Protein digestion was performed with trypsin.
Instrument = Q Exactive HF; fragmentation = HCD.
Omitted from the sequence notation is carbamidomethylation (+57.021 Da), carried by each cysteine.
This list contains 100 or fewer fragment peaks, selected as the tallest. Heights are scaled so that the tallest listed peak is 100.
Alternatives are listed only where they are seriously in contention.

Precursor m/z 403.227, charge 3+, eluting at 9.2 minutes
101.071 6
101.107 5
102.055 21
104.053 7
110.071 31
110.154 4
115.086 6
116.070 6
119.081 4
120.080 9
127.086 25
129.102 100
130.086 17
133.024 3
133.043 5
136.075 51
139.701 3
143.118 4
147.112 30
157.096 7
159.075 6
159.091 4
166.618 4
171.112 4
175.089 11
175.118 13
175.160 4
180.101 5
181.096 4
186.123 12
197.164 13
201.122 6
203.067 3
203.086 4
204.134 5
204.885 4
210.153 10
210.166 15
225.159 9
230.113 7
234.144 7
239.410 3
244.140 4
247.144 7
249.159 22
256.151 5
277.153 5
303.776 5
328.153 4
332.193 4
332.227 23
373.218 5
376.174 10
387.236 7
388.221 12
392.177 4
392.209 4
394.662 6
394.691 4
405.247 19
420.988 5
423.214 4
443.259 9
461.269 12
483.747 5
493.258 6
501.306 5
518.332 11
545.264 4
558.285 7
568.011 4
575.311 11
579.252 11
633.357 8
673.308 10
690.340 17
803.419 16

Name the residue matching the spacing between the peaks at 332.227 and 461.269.
That is a gap of 129.042, so it matches glutamate (E) (residue mass 129.043).

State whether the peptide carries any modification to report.
No modifications to list.

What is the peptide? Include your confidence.
KLYLDNEGKK - very strong

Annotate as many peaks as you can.
101.11 (a1), 102.06 (imm(E)), 129.10 (y1-H2O), 130.09 (y1-NH3), 136.08 (imm(Y)), 147.11 (y1), 166.62 (y3^2+), 225.16 (b2-NH3), 332.23 (y3), 387.24 (b3-H2O), 388.22 (b3-NH3), 392.18 (int YLD), 405.25 (b3), 443.26 (y4-H2O), 461.27 (y4), 483.75 (y8^2+), 501.31 (b4-NH3), 518.33 (b4), 558.29 (y5-NH3), 575.31 (y5), 633.36 (b5), 673.31 (y6-NH3), 690.34 (y6), 803.42 (y7)

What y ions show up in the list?
y1, y3, y4, y5, y6, y7 and y8.

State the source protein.
Glutamyl aminopeptidase-like (LOC116299876, A0A6P8IDN8, Actinia tenebrosa), residues 117 to 126.